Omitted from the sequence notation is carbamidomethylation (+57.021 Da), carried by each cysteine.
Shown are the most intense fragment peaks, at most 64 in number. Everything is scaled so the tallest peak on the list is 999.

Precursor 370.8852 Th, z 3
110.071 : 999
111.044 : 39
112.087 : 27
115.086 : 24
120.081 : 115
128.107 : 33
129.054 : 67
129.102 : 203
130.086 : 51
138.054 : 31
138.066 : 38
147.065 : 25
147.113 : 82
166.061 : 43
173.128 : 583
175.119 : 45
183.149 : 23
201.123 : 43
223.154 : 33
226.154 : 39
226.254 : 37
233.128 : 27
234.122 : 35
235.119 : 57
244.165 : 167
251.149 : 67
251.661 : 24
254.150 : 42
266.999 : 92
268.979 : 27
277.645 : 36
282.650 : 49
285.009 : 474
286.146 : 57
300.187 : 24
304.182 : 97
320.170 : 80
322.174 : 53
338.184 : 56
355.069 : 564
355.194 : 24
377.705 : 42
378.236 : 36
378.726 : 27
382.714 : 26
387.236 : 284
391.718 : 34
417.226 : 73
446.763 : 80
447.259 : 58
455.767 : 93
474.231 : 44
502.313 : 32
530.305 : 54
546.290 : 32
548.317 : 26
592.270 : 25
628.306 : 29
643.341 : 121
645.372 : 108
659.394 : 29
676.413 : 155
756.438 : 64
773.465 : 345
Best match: SLHPYRLPK 0.99
Modifications: none; Chemical formula: C52H83N15O12; Precursor error: -0.7 ppm; Share of listed intensity explained: 58%; Bonds covered: 6 of 8; Residues the ladder does not order: S1-L2, Y5-R6
Fragment assignments: imm(H) 110.071, imm(R-NH3) 112.087, y1-H2O 129.102, y1-NH3 130.086, y1 147.113, a2 173.128, b2 201.123, LH-CO internal 223.154, y2-H2O 226.154, HP internal 235.119, y2 244.165, LH internal 251.149, y7+++ 304.182, b3-H2O 320.170, b3 338.184, b6++ 377.705, y6-NH3++ 378.726, y6++ 387.236, b4-H2O 417.226, y7++ 455.767, PYRL internal 530.305, y5-NH3 659.394, y5 676.413, y6-NH3 756.438, y6 773.465

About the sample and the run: For digestion, trypsin was used. Instrument: Orbitrap Exploris 480.